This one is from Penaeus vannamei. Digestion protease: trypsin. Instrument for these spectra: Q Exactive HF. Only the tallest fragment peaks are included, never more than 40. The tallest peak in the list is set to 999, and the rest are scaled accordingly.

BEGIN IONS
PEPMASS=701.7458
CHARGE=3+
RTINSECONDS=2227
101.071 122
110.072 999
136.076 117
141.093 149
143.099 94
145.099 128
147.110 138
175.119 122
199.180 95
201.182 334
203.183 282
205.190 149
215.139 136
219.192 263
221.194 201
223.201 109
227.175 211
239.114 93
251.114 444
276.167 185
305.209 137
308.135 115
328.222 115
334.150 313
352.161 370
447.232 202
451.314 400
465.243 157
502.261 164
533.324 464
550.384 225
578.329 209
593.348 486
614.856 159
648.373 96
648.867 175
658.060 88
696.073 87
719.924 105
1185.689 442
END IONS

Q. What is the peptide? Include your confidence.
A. (+42.01)-AHTILLVQPGPK(+304.21)PETR
Assignment confidence: 99%

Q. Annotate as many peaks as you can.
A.
* 175.119 = y1+ +R
* 276.167 = y2+ +T
* 502.261 = y4+ +PE
* 1185.689 = y8+
* 593.348 = y8++
* 251.114 = b2+ +(+42.01)-AH
* 352.161 = b3+ +T
* 465.243 = b4+ +I
* 578.329 = b5+ +L
* 648.373 = y9-H2O++
* 648.867 = y9-NH3++
* 334.150 = b3-H2O+
* 447.232 = b4-H2O+
* 696.073 = parent-NH3+++
* 199.180 = internal-IL-CO
* 215.139 = internal-TI
* 227.175 = internal-IL
* 239.114 = internal-HT
* 328.222 = internal-TIL
* 101.071 = immonium Q
* 110.072 = immonium H

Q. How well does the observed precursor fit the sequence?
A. Calculation gives m/z 701.7458, hence an error of 0.0 ppm.